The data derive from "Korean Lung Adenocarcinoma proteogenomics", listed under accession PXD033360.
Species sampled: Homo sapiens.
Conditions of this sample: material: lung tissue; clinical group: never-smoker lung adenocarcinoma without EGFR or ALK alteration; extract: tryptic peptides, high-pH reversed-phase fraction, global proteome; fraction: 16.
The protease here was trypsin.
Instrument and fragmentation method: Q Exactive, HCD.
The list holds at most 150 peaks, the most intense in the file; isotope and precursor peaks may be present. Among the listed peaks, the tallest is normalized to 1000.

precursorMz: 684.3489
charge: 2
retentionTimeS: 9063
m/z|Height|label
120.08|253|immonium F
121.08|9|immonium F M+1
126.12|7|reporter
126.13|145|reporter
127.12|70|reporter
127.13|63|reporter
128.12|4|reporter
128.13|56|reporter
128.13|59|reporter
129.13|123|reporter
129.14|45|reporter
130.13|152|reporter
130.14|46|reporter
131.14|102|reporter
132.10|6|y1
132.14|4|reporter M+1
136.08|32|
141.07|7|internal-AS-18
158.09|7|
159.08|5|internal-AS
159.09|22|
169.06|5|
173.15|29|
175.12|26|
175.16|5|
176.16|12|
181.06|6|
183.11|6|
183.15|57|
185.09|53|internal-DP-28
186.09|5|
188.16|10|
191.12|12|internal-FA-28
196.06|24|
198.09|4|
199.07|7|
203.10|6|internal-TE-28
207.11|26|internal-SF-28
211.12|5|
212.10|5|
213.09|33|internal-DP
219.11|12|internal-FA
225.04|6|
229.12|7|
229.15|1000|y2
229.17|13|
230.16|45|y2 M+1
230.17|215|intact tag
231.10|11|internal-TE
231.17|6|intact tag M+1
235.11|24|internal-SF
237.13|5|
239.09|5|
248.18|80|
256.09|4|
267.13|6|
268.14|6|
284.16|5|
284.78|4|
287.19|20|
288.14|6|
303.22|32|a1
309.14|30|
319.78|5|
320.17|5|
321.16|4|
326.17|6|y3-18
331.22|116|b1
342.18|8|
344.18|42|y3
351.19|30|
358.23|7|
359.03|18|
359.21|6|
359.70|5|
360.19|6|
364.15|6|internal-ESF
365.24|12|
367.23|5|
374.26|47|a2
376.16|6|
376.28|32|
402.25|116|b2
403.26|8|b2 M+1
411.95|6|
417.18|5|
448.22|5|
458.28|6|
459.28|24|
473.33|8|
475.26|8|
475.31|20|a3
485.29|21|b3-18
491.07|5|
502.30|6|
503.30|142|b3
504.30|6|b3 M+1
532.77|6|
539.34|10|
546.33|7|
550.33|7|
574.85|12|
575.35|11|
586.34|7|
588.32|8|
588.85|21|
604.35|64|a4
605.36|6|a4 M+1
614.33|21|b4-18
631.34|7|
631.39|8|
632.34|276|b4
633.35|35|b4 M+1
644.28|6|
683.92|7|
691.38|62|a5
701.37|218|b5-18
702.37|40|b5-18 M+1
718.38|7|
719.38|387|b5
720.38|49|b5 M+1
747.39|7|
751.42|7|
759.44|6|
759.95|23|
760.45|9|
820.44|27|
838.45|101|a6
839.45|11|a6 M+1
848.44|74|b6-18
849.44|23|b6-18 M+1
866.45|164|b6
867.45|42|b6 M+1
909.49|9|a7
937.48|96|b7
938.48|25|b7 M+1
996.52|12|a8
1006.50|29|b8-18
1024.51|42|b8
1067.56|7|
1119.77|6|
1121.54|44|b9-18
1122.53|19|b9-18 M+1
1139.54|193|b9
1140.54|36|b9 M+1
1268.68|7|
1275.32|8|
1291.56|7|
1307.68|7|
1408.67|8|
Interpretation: (tmt)-TATESFASDPI
Estimated confidence: 0.99
Close rivals: none found
Mods: a TMT 6/10/11-plex tag on the N-terminus; Molecular formula: C57[13C]4H95N12[15N]O22; Theoretical neutral mass: 1366.6819 Da; Precursor mass error: +1.0 ppm; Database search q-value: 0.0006; Source protein: Pyruvate kinase PKM (PKM, P14618); Residues: 93-103; Taxon: Homo sapiens; Neutral mass: 1366.683 Da; Termini: one end was not made by the enzyme